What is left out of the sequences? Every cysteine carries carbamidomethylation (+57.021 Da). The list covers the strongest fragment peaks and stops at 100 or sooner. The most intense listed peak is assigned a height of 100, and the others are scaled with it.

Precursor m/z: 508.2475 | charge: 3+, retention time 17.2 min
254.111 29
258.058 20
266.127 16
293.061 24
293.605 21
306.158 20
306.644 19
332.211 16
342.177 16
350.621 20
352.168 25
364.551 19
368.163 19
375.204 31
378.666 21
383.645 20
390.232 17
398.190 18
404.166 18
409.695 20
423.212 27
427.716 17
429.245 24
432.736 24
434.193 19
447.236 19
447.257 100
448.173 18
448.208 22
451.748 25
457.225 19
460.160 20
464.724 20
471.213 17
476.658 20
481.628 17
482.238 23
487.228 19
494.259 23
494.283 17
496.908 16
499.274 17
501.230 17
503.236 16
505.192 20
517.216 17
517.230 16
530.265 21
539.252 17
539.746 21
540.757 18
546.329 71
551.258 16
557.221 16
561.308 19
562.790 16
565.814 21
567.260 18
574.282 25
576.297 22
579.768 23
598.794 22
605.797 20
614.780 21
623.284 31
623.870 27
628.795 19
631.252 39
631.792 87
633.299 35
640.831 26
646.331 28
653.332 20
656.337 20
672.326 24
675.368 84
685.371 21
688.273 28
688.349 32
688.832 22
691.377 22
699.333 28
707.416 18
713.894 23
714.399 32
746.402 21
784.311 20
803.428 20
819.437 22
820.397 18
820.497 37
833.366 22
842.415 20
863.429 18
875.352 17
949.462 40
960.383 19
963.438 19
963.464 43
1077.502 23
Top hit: FINANCQEVGKDK
Confidence: high, 99%
Chemical formula: C64H103N19O22S
Precursor mass error: -2.6 ppm
Intensity explained: 26%
Bond coverage: 10 of 12
Measured neutral mass: 1521.721 Da
Annotation: {"447.257": "y4", "631.792": "y11(2+)", "675.368": "y6", "546.329": "y5", "963.464": "y8", "688.349": "y12(2+)", "375.204": "b3", "623.284": "y11-17(2+)", "429.245": "y4-18", "482.238": "y8(2+)", "1077.502": "y9", "460.160": "int(NANC)", "803.428": "y7", "960.383": "b8-17", "539.252": "y9(2+)", "390.232": "y3"}

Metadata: This one is from Adineta vaga. Experimental condition: material: whole animal soluble protein extract. Digestion of the proteins employed trypsin. The instrument used was timsTOF Pro.